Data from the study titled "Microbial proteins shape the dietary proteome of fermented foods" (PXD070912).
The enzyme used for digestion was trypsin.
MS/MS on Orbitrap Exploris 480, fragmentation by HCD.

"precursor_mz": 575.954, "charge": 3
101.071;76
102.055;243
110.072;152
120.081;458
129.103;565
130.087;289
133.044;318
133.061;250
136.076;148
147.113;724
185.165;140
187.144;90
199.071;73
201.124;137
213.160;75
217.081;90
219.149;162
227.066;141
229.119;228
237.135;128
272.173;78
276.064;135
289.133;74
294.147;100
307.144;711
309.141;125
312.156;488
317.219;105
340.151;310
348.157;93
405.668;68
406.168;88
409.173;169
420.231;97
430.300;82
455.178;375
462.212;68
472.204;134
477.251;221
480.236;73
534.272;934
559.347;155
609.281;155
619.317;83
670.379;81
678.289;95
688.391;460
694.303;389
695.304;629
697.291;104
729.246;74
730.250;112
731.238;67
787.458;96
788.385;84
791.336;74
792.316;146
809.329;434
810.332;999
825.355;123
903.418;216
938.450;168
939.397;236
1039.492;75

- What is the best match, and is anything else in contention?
  VHGWETDNVEEIAVK
Posterior probability: 0.99

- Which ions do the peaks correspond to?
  {"y1": 147.113, "y3": 317.219, "y4": 430.300, "y5": 559.347, "y6": 688.391, "y7": 787.458, "b2": 237.135, "b4": 480.236, "b5": 609.281, "b7": 825.355, "b8": 939.397, "y1-H2O": 129.103, "y1-NH3": 130.087, "y6-H2O": 670.379, "int NVEE": 472.204, "immonium E": 102.055, "immonium H": 110.072}

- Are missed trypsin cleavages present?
  No site was missed.

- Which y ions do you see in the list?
  y1, y3, y4, y5, y6 and y7.

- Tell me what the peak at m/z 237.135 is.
  The ion b2 accounts for m/z 237.135: the first 2 residues (VH), charge 1+.

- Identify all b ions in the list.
  b2, b4, b5, b7 and b8.